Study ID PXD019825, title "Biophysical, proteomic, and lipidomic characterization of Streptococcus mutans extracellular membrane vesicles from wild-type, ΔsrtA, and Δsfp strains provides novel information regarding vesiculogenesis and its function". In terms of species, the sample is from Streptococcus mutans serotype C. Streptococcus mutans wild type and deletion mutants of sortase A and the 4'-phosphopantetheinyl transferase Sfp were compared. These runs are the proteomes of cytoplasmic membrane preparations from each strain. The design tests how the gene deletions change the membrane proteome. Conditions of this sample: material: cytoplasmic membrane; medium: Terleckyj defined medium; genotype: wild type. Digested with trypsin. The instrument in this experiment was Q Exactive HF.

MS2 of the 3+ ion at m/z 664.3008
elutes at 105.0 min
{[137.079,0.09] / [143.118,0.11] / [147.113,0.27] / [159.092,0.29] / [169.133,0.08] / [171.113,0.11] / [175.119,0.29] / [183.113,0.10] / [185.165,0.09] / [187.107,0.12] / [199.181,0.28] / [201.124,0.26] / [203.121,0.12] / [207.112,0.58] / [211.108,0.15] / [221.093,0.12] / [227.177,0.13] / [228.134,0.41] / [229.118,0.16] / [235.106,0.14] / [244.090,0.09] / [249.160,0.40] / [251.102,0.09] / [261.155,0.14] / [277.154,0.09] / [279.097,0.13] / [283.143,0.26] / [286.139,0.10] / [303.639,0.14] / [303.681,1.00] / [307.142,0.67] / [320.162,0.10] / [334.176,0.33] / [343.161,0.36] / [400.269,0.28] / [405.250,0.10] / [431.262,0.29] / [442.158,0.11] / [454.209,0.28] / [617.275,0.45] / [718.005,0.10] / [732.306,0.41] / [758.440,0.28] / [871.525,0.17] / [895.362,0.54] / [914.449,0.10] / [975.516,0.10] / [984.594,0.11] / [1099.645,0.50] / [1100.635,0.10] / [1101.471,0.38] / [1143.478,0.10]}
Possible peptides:
  IYGVVGSGDTFYDYFC(+57.02)K | firm
Modified residues: carbamidomethylation on C16; Molecular formula: C93H127N19O28S; Error: -0.6 ppm; Explained intensity: 31%; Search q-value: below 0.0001; Protein's organism: Streptococcus mutans; Neutral mass: 1989.881 Da; Order not shown by the fragments: I1-Y2, V4-D9, T10-F11
Interpreted peaks: {"y_1": 147.113, "y_2": 307.142, "y_3": 454.209, "y_4": 617.275, "y_5": 732.306, "y_6": 895.362, "y_8": 1143.478, "b_2": 277.154, "b_3": 334.176, "a_2": 249.160, "int YGV": 320.162, "int YDY": 442.158}